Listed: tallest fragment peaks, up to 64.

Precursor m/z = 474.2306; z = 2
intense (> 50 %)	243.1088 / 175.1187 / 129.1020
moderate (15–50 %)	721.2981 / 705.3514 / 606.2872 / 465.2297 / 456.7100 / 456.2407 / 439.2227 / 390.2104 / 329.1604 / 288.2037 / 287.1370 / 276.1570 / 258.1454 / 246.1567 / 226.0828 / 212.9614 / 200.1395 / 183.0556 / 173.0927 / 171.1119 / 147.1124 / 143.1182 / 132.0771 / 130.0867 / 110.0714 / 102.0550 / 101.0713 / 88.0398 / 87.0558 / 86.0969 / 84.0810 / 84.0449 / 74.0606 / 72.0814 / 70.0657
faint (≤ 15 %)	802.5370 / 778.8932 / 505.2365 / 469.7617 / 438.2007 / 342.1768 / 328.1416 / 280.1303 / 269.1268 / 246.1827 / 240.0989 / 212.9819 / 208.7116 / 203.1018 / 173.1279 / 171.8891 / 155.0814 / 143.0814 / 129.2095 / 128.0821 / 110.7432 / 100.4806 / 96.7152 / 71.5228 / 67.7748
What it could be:
* NQVTDTNR | firm, 99%
Modifications: none
Chemical formula: C36H62N14O16
Calculated mass: 946.4468 Da
Mass error: -0.2 ppm
Matched intensity: 33%
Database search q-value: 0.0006
Protein match: Exocyst complex component (EXOC6B, A0AAA9ST33)
Position in protein: 94-101
Species: Bos taurus
Observed mass: 946.447 Da
Identified fragments: Imm-V (72.0814); Imm-T (74.0606); Imm-Q-NH3 (84.0449); a1 (87.0558); Imm-D (88.0398); Imm-Q (101.0713); y1 (175.1187); b2-NH3 (226.0828); b2 (243.1088); b3 (342.1768); y3 (390.2104); prec-H2O++ (465.2297); y4 (505.2365); y5 (606.2872); y6 (705.3514)

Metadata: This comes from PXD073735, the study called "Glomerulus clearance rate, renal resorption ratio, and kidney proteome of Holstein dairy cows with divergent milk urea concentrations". Biological source: Bos taurus. Digested with trypsin. Recorded on Q Exactive HF.